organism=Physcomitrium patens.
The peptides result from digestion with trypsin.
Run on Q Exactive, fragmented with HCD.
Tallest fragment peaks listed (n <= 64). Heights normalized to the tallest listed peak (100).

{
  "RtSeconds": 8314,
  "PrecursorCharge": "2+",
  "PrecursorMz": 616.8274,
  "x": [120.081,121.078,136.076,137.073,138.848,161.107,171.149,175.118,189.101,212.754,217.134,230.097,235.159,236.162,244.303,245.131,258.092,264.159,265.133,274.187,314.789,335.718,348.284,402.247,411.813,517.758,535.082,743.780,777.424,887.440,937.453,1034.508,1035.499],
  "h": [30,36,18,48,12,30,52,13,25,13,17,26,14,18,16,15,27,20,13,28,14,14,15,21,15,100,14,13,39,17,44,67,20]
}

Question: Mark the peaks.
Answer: y1 +R at 175.118; y2 +V at 274.187; y4 +GA at 402.247; y7 +DFI at 777.424; y8 +C(cam) at 937.453; y9 +P at 1034.508; y9++ at 517.758; a2 at 171.149; int. PC(cam)-CO at 230.097; int. PC(cam) at 258.092; imm F at 120.081

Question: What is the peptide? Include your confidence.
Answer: VVPC(cam)DFIGAVR - 0.99